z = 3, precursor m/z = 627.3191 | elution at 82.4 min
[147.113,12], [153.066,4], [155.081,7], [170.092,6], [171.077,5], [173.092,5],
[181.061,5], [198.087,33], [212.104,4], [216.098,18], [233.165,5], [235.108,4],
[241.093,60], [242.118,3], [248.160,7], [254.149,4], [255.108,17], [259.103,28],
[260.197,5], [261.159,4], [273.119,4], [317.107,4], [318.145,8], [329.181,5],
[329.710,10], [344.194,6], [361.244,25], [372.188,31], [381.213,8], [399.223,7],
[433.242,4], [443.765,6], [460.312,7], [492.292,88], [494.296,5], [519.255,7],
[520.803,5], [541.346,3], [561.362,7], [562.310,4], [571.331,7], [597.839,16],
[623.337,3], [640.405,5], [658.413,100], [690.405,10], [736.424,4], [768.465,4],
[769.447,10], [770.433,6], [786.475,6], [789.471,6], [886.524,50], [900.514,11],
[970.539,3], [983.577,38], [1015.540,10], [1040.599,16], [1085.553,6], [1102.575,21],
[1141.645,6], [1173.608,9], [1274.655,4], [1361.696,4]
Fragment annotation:
147.113	y1 +K
260.197	y2 +I
361.244	y3 +T
460.312	y4 +V
561.362	y5 +T
658.413	y6 +P
329.710	y6++
786.475	y7 +Q
900.514	y8 +N
1015.540	y9 +D
1102.575	y10 +S
1173.608	y11 +A
1274.655	y12 +T
1361.696	y13 +S
259.103	b2 +(+43.01)-SQ
372.188	b3 +I
519.255	b4 +F
640.405	y6-H2O
768.465	y7-H2O
769.447	y7-NH3
1085.553	y10-NH3
241.093	b2-H2O
344.194	a3
155.081	internal TA-H2O
173.092	internal TA
233.165	internal IF-CO
235.108	internal FS
261.159	internal IF
317.107	internal SDN
399.223	internal PTVT
Sequence: (+43.01)-SQIFSTASDNQPTVTIK
Posterior probability: 99%
Formula: C80H130N22O30 | Calculated monoisotopic mass: 1878.9323 Da | Error: +1.7 ppm | Intensity explained: 51% | Bond coverage: 15 of 16

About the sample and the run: The sample material stems from Homo sapiens. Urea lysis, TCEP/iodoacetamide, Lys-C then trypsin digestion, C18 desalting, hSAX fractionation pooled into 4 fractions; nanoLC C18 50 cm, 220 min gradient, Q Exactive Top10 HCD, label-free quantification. Protease used: trypsin. For these spectra the fragmentation method was HCD.